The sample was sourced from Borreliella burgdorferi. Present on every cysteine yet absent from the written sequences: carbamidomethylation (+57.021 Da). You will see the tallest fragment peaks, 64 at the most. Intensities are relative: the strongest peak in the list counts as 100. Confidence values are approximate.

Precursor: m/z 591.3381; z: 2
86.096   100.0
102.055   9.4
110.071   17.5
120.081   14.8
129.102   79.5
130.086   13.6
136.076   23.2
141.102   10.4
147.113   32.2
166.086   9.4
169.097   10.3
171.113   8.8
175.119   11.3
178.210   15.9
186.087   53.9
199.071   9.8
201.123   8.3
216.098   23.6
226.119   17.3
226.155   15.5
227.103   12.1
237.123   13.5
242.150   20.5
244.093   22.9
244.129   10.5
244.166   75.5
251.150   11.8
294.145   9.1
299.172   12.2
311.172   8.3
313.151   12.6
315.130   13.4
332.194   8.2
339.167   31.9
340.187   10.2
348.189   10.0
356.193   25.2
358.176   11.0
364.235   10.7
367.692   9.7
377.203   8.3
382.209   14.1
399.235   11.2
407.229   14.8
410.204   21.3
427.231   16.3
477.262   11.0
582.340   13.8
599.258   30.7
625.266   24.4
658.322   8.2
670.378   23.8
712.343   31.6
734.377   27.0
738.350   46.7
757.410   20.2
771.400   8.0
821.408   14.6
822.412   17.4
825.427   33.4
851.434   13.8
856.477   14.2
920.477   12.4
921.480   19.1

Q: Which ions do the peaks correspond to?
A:
86.096: imm. L/I
110.071: imm. H
129.102: y1-H2O
130.086: y1-NH3
147.113: y1
226.155: y2-H2O
244.166: y2
251.150: b2
582.340: precursor-H2O 2+
712.343: b6
825.427: b7
921.480: b8-NH3

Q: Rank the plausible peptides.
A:
- LHSM[Oxidation]LNIIPK (confident, 99%)

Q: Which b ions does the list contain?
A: b2, b6 and b7.